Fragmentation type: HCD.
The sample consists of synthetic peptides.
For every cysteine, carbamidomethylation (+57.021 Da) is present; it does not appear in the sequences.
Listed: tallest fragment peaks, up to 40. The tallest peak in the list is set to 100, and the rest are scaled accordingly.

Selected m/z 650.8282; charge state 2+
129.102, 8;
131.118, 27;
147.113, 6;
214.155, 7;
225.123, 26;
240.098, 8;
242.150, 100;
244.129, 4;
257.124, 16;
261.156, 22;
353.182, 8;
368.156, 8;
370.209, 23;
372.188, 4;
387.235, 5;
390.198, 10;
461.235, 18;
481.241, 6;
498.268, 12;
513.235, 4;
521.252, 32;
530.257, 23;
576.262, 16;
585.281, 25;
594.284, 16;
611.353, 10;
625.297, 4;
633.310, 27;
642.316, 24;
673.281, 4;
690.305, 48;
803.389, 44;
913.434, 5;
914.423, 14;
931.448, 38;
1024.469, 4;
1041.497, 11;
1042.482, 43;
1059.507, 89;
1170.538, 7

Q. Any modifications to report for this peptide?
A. No, nothing to report.

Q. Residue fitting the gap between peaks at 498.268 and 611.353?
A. The two peaks differ by 113.085; this matches leucine or isoleucine (L/I), residue mass 113.084.

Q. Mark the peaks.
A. 147.11: y1 +K, 261.16: y2 +N, 390.20: y3 +E, 461.24: y4 +A, 576.26: y5 +D, 690.31: y6 +N, 803.39: y7 +L, 931.45: y8 +Q, 1059.51: y9 +Q, 530.26: y9++, 594.28: y10++ +Q, 242.15: b2 +LQ, 370.21: b3 +Q, 498.27: b4 +Q, 611.35: b5 +L, 129.10: y1-H2O, 244.13: y2-NH3, 372.19: y3-H2O, 673.28: y6-NH3, 913.43: y8-H2O, 914.42: y8-NH3, 1041.50: y9-H2O, 1042.48: y9-NH3, 521.25: y9-H2O++, 1170.54: y10-NH3, 585.28: y10-H2O++, 225.12: b2-NH3, 353.18: b3-NH3, 481.24: b4-NH3, 214.16: a2, 642.32: precursor-NH3++, 257.12: QQ internal

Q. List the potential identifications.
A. LQQQLNDAENK
Posterior probability: 0.99